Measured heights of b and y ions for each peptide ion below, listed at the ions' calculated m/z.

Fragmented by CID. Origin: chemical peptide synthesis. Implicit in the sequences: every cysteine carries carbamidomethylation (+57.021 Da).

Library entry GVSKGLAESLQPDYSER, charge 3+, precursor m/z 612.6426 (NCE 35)
175.12 1 y1
196.10 1 y3++
244.13 1 b3
304.16 1 y2
335.15 1 y5++
372.22 1 b4
383.67 49 y6++
391.19 3 y3
415.22 2 b9++
429.25 1 b5
447.70 8 y7++
471.77 13 b10++
504.24 2 y8++
535.80 59 b11++
542.33 4 b6
547.76 4 y9++
554.26 3 y4
584.32 2 b12++
641.84 1 b13++
647.80 1 y11++
669.28 3 y5
704.34 3 y12++
723.37 2 b14++
732.85 1 y13++
742.41 7 b8
766.34 100 y6
796.90 1 y14++
829.44 7 b9
831.40 1 b16++
840.42 3 y15++
894.40 15 y7
942.53 10 b10
1007.48 1 y8
1070.58 18 b11
1094.51 1 y9

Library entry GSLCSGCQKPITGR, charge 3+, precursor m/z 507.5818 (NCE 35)
167.10 1 y3++
175.12 3 y1
223.64 1 y4++
232.14 2 y2
258.14 7 b3
272.17 14 y5++
333.19 3 y3
336.21 4 y6++
400.24 17 y7++
418.18 14 b4
446.27 7 y4
480.26 14 y8++
489.71 87 b9++
508.77 2 y9++
538.24 3 b10++
543.32 43 y5
552.28 80 y10++
562.23 2 b6
632.30 100 y11++
671.42 4 y6
673.81 6 b13++
688.84 30 y12++
722.26 2 b7
732.36 2 y13++
799.48 3 y7
850.32 4 b8
959.51 1 y8
978.41 2 b9
1075.47 1 b10

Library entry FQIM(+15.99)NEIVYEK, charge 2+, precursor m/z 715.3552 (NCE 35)
276.13 40 b2
276.16 40 y2
326.19 1 y5++
389.22 9 b3
439.22 46 y3
521.25 1 y8++
536.25 6 b4
538.29 25 y4
577.79 22 y9++
641.82 8 y10++
650.30 2 b5
651.37 12 y5
779.34 6 b6
780.41 7 y6
892.42 9 b7
894.46 20 y7
991.49 23 b8
1041.49 41 y8
1154.56 100 b9
1154.58 100 y9
1282.63 1 y10
1283.60 5 b10

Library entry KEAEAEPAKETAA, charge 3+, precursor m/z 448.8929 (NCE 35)
161.09 1 y2
165.09 1 b3++
258.14 1 b2
260.14 1 y5++
262.14 1 y3
265.13 1 b5++
295.66 1 y6++
329.66 23 b6++
344.19 100 y7++
378.18 3 b7++
391.18 1 y4
408.71 1 y8++
458.22 2 b4
477.75 1 b9++
519.28 4 y5
529.26 12 b5
542.27 1 b10++
544.27 1 y11++
590.31 2 y6
592.79 8 b11++
608.79 2 y12++
628.31 75 b12++
658.30 40 b6
687.37 21 y7
816.41 1 y8
826.39 1 b8

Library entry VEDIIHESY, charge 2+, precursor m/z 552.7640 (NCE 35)
182.08 11 y1
229.12 30 b2
268.11 1 y4++
269.11 4 y2
324.65 1 y5++
344.15 19 b3
354.19 1 b6++
381.20 1 y6++
398.16 2 y3
418.71 1 b7++
438.71 1 y7++
457.23 13 b4
462.23 16 b8++
503.23 2 y8++
535.21 31 y4
570.31 7 b5
648.30 31 y5
707.37 8 b6
761.38 14 y6
836.41 8 b7
876.41 100 y7
923.45 34 b8
1005.45 9 y8

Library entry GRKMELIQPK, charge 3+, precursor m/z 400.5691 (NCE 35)
147.11 8 y1
171.62 1 b3++
214.13 13 b2
237.14 15 b4++
243.16 11 y4++
244.17 76 y2
299.70 7 y5++
301.66 21 b5++
342.22 36 b3
358.20 45 b6++
364.22 1 y6++
372.22 21 y3
414.74 26 b7++
429.74 3 y7++
473.27 13 b4
478.77 38 b8++
485.31 100 y4
493.79 5 y8++
527.30 14 b9++
598.39 83 y5
602.31 28 b5
715.39 15 b6
727.43 21 y6
828.48 6 b7
858.48 1 y7
956.53 5 b8
986.57 1 y8

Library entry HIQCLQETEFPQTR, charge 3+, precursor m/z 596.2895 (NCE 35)
175.12 1 y1
190.11 1 b3++
251.14 14 y4++
251.15 14 b2
270.12 2 b4++
276.17 4 y2
324.68 15 y5++
326.67 9 b5++
379.21 2 b3
389.20 4 y6++
390.69 8 b6++
404.23 7 y3
439.72 9 y7++
455.22 19 b7++
501.28 84 y4
504.24 8 y8++
505.74 35 b8++
568.27 9 y9++
570.26 81 b9++
643.80 79 b10++
648.35 100 y5
652.32 14 b5
692.32 4 b11++
704.83 1 y11++
756.35 4 b12++
768.86 1 y12++
777.39 22 y6
780.38 17 b6
806.87 7 b13++
825.40 1 y13++
878.44 14 y7
909.42 14 b7
1007.48 7 y8
1010.47 3 b8
1135.54 1 y9
1139.52 17 b9
1248.62 1 y10
1286.58 8 b10

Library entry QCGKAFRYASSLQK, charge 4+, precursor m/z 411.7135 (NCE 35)
138.09 2 y2++
147.11 8 y1
194.63 1 y3++
237.61 1 b4++
238.15 5 y4++
273.13 1 b5++
275.17 16 y2
281.66 5 y5++
289.10 2 b2
317.18 1 y6++
318.18 1 y8+++
337.83 1 b8+++
346.12 4 b3
361.51 2 b9+++
388.26 14 y3
390.52 4 b10+++
390.88 13 y10+++
398.71 100 y7++
419.53 1 b11+++
433.58 3 y11+++
452.59 23 y12+++
457.23 12 b12+++
474.21 3 b4
475.29 18 y4
476.76 8 y8++
499.91 9 b13+++
505.93 12 y13+++
506.25 12 b8++
541.76 3 b9++
545.25 3 b5
550.30 20 y9++
562.32 6 y5
585.28 1 b10++
585.82 22 y10++
628.80 3 b11++
633.36 1 y6
678.38 1 y12++
685.34 5 b12++
692.32 1 b6
796.42 1 y7
848.42 1 b7
1082.52 1 b9

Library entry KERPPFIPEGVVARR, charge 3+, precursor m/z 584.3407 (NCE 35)
166.11 1 y2++
175.12 5 y1
251.17 1 y4++
256.15 1 b4++
258.14 1 b2
300.70 1 y5++
329.21 10 y6++
331.22 1 y2
378.21 2 b6++
393.73 1 y7++
402.26 3 y3
414.25 6 b3
434.76 6 b7++
442.26 16 y8++
483.28 6 b8++
498.80 14 y9++
501.33 6 y4
511.30 4 b4
547.80 5 b9++
572.34 16 y10++
600.39 2 y5
608.35 1 b5
657.42 4 y6
669.39 14 y12++
675.38 3 b12++
710.90 8 b13++
747.44 3 y13++
755.42 17 b6
786.46 1 y7
788.95 12 b14++
811.96 100 y14++
868.50 8 b7
883.51 5 y8
965.56 1 b8
996.59 1 y9
1094.60 3 b9
1143.66 1 y10
1151.62 1 b10
1250.69 1 b11
1349.76 1 b12
1420.79 1 b13

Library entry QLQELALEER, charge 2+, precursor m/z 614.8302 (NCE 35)
175.12 3 y1
242.15 11 b2
304.16 46 y2
309.17 1 y5++
365.71 1 y6++
370.21 7 b3
430.23 1 y7++
433.20 77 y3
494.26 8 y8++
499.25 7 b4
546.29 100 y4
550.80 3 y9++
612.34 1 b5
617.33 4 y5
683.37 11 b6
730.41 52 y6
796.46 11 b7
859.45 48 y7
925.50 8 b8
987.51 51 y8
1054.54 4 b9
1100.59 2 y9